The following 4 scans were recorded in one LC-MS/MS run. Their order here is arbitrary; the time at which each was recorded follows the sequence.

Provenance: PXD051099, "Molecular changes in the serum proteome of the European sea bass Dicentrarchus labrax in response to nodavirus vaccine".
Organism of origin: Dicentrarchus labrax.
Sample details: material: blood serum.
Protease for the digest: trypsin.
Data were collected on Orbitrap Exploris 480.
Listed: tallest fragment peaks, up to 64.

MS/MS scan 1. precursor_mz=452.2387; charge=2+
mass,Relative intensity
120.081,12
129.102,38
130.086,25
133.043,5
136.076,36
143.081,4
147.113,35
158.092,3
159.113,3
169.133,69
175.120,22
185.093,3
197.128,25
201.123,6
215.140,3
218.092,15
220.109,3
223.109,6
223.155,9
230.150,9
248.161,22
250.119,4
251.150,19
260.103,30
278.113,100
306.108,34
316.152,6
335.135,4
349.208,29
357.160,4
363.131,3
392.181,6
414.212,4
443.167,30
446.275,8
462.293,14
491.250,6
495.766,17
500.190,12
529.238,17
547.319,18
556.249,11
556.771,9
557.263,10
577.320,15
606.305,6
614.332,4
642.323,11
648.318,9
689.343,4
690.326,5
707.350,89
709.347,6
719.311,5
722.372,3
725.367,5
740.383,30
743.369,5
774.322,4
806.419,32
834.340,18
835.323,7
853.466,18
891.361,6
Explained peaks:
- immonium C(cam), 133.04
- y1-NH3, 158.09
- a2, 169.13
- y1, 175.12
- b2, 197.13
- b3, 357.16
- y4, 446.28
- y5, 547.32
- y6-H2O, 689.34
- y6-NH3, 690.33
- y6, 707.35
- y7, 806.42
ID: PVC(+57.02)TSALR 99%
Retention time: 49.0 min

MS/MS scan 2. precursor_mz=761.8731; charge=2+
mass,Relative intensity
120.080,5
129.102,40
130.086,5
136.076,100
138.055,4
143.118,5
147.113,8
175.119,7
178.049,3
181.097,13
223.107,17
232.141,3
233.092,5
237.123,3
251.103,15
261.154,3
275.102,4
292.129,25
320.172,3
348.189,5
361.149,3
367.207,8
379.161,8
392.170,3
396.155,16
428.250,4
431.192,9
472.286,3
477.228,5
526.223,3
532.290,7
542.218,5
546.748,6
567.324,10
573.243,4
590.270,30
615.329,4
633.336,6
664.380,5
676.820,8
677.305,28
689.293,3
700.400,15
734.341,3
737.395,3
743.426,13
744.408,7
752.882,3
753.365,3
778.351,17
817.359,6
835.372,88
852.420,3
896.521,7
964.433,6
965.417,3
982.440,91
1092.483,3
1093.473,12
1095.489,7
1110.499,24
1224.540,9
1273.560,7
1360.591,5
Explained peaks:
- immonium F, 120.08
- y1-H2O, 129.10
- y1-NH3, 130.09
- a2, 143.12
- y1, 147.11
- y2, 261.15
- y3, 348.19
- b4, 428.25
- y4, 477.23
- y11(2+), 676.82
- y6, 737.40
- precursor-H2O(2+), 752.88
- precursor-NH3(2+), 753.37
- y7-NH3, 835.37
- y7, 852.42
- y8-NH3, 964.43
- y9, 1095.49
- y10, 1224.54
ID: GLKENEDFIESNK 99%
Retention time: 43.8 min

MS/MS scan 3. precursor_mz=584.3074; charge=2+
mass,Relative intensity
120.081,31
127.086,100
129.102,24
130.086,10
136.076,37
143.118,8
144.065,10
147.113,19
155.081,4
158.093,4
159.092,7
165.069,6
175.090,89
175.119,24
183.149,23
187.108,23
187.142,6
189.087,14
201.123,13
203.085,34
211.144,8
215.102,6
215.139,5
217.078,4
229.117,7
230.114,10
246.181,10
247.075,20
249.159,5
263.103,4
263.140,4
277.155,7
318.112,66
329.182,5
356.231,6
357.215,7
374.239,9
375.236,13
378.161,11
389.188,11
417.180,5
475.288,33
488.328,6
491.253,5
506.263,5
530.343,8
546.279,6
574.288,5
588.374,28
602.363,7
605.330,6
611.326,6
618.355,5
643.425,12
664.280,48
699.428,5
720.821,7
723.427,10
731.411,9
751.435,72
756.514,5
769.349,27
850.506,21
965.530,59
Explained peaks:
- y1-H2O, 129.10
- y1-NH3, 130.09
- immonium Y, 136.08
- y1, 147.11
- a2, 175.09
- int DV-CO, 187.11
- int LT-CO, 187.14
- b2, 203.09
- int DV, 215.10
- int LT, 215.14
- int TQ, 230.11
- y2, 246.18
- int MD, 247.08
- int YL-CO, 249.16
- int VY, 263.14
- int YL, 277.16
- b3, 318.11
- int TQV, 329.18
- y3-H2O, 356.23
- y3-NH3, 357.22
- y3, 374.24
- a4, 389.19
- b4, 417.18
- y4, 475.29
- int DVYL, 491.25
- int YLTQ, 506.26
- y5, 588.37
- y6, 751.44
- y7, 850.51
- y8, 965.53
ID: AMDVYLTQVK 99%
Retention time: 57.2 min

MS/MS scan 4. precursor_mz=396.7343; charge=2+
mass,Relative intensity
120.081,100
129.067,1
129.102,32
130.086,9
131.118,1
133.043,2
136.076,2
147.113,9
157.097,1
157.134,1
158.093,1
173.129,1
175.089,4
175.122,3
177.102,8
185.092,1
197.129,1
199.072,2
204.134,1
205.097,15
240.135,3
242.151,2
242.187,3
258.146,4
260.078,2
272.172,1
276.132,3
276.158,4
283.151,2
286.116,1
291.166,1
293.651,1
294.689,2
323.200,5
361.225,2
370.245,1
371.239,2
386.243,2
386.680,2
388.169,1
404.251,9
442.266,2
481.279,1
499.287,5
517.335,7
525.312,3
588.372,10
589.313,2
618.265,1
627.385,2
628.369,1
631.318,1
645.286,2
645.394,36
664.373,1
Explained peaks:
- immonium F, 120.08
- int GA, 129.07
- y1-H2O, 129.10
- y1-NH3, 130.09
- y1, 147.11
- a2, 177.10
- b2, 205.10
- int GAI, 242.15
- int IK, 242.19
- y2-H2O, 258.15
- b3, 276.13
- y2, 276.16
- y5(2+), 294.69
- y6(2+), 323.20
- int GAIK, 370.25
- y3-H2O, 386.24
- y3, 404.25
- int AIKE, 442.27
- y4, 517.34
- y5, 588.37
- y6-H2O, 627.39
- y6-NH3, 628.37
- y6, 645.39
ID: FGAIKEK 99%
Retention time: 21.0 min